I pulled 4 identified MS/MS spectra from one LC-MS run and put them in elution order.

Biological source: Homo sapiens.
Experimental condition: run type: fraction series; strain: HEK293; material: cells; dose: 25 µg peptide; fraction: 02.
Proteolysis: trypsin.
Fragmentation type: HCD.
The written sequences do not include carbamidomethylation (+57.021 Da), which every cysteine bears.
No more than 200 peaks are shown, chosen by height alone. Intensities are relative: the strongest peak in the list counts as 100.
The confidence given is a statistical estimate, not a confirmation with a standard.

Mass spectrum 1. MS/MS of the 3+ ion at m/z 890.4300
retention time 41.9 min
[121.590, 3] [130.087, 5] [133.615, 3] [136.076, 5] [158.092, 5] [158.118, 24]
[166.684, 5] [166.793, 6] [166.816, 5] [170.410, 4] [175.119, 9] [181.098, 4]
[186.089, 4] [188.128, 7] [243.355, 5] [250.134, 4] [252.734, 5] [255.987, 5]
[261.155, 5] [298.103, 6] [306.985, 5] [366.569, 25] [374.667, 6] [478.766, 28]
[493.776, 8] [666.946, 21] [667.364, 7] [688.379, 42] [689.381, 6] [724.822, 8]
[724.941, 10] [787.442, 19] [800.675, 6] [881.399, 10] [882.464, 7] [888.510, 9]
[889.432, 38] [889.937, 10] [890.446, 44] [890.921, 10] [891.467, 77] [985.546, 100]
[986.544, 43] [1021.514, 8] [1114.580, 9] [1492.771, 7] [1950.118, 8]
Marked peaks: 175.119 y1, 688.379 y6, 787.442 y7, 888.510 y8, 985.546 y9, 1114.580 y10, 186.089 b2, 1021.514 b9, 158.092 a2, 689.381 y6 M+1, 986.544 y9 M+1
Plausible peptides:
1. NASIQHLQEM[Oxidation]DSGQEPTVGSQIQR, 90%

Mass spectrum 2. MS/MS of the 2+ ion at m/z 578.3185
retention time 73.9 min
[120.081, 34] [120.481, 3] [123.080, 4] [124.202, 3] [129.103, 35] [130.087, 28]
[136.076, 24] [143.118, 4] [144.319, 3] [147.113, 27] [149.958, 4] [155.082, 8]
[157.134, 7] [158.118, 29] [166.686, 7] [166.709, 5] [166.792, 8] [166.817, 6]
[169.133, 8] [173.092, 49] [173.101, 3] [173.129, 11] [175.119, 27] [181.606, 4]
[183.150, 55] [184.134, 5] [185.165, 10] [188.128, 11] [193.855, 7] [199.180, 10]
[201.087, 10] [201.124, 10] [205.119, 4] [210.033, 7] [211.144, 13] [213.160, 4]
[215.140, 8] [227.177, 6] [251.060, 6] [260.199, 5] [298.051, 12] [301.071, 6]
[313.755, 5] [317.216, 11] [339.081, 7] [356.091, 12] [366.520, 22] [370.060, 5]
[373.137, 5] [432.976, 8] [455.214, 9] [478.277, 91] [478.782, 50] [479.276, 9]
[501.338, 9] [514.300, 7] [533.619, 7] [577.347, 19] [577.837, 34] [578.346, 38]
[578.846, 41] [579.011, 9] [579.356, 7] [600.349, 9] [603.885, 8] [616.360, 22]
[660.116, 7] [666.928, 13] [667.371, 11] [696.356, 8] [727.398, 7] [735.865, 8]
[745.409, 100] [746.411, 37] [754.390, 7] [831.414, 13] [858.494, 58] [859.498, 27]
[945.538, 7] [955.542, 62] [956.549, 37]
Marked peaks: 147.113 y1, 260.199 y2, 317.216 y3, 501.338 y5, 616.360 y6, 745.409 y7, 858.494 y8, 955.542 y9, 478.277 y9^2, 201.087 b2, 129.103 y1-H2O, 130.087 y1-NH3, 727.398 y7-H2O, 173.092 a2, 183.150 internal-PL-CO, 211.144 internal-PL, 455.214 internal-PLED, 478.782 y9^2 M+1, 746.411 y7 M+1, 859.498 y8 M+1, 956.549 y9 M+1
Plausible peptides:
1. AQ[Deamidated]PLEDLAGLK, 99%

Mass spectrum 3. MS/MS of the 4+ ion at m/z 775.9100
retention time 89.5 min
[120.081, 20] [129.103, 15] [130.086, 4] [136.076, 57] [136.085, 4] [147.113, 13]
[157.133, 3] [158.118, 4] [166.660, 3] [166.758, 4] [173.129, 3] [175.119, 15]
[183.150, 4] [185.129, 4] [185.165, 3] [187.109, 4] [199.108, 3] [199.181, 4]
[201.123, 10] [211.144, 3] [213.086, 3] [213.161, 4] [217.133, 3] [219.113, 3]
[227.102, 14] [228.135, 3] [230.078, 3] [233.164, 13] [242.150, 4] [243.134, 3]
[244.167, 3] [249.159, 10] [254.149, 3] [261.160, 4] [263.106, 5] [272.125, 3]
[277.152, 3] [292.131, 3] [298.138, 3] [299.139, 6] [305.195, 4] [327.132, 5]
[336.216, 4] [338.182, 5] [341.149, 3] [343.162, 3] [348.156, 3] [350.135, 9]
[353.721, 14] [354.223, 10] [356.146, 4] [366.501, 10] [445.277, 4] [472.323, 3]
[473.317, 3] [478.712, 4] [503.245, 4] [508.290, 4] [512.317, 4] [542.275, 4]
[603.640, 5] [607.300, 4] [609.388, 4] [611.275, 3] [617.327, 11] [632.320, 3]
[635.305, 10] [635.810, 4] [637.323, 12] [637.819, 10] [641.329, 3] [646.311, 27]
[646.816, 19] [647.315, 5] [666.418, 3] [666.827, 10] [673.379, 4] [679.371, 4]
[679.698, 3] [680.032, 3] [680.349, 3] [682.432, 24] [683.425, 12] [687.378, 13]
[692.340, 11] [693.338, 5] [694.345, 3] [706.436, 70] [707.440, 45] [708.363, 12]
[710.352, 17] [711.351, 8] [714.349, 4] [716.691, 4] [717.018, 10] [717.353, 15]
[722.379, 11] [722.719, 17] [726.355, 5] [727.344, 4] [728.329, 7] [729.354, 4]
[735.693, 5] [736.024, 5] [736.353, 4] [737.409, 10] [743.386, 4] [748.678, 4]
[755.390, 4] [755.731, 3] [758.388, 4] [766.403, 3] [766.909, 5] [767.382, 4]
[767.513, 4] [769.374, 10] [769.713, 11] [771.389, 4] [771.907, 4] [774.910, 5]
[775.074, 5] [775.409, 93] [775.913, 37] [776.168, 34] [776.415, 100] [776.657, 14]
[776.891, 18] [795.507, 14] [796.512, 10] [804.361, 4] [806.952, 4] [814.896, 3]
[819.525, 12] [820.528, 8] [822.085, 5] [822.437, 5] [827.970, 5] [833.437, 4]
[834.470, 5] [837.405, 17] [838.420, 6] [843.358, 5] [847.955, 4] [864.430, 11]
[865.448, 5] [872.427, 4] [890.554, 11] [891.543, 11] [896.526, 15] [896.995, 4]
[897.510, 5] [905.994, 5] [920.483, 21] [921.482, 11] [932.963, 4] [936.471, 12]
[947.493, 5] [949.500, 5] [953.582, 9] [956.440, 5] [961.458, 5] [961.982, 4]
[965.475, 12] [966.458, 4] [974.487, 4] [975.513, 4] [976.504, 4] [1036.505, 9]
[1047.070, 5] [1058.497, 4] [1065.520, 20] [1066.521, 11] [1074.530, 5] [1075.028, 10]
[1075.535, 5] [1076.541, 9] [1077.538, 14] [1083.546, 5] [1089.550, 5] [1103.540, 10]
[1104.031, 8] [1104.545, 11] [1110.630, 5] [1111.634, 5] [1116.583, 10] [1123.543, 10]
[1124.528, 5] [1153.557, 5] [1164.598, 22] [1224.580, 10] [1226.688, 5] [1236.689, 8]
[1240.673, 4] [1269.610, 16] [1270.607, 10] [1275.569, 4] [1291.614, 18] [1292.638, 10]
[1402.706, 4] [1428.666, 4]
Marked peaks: 175.119 y1, 338.182 y2, 508.290 y4, 637.323 y5, 708.363 y6, 837.405 y7, 936.471 y8, 1065.520 y9, 1291.614 y11, 646.311 y11^2, 1428.666 y12, 814.896 y14^2, 864.430 y15^2, 932.963 y16^2, 961.458 y17^2, 641.329 y17^3, 1074.530 y19^2, 716.691 y19^3, 735.693 y20^3, 1153.557 y21^2, 769.374 y21^3, 512.317 b4, 682.432 b6, 795.507 b7, 953.582 b9, 1236.689 b12, 687.378 b13^2, 679.371 b19^3, 722.379 b20^3, 755.390 b21^3, 822.085 b23^3, 827.970 b16-H2O^2, 896.995 b17-NH3^2, 767.513 a7, 771.389 parent-H2O^4, 272.125 internal-AEA, 356.146 internal-PEE, 136.076 imm Y, 646.816 y11^2 M+1, 647.315 y11^2 M+2, 722.719 b20^3 M+1, 736.024 y20^3 M+1, 736.353 y20^3 M+2, 755.731 b21^3 M+1, 769.713 y21^3 M+1, 796.512 b7 M+1, 1066.521 y9 M+1, 1075.028 y19^2 M+1, 1075.535 y19^2 M+2
Plausible peptides:
1. RLLELGITGPEGHVLSHPEEVEAEAVYR, 99%

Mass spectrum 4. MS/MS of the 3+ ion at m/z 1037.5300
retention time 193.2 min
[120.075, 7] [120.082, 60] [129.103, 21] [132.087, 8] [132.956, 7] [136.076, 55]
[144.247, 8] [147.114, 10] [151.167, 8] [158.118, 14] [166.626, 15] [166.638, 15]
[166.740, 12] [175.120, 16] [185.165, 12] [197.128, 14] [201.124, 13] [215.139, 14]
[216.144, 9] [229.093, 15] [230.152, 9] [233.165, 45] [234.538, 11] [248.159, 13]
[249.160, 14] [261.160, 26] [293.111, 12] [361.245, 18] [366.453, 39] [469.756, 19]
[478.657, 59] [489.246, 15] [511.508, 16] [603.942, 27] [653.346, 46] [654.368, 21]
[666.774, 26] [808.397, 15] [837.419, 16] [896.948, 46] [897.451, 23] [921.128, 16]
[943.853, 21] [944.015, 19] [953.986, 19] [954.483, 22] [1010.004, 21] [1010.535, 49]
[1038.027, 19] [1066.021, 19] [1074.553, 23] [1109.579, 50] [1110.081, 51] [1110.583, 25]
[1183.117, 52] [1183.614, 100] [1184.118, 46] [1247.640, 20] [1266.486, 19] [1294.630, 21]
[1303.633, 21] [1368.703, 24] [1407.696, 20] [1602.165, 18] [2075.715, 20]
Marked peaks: 147.114 y1, 248.159 y2, 361.245 y3, 653.346 y5, 1407.696 y12, 896.948 y16^2, 1109.579 y20^2, 1183.117 y21^2, 1247.640 y22^2, 1368.703 y24^2, 261.160 b2, 489.246 b4, 129.103 y1-H2O, 230.152 y2-H2O, 233.165 a2, 120.082 imm F, 136.076 imm Y, 897.451 y16^2 M+1, 1110.081 y20^2 M+1, 1110.583 y20^2 M+2, 1183.614 y21^2 M+1, 1184.118 y21^2 M+2
Plausible peptides:
1. IFNNQEFAQLLAQSVNHGFEAVYELTK, 90%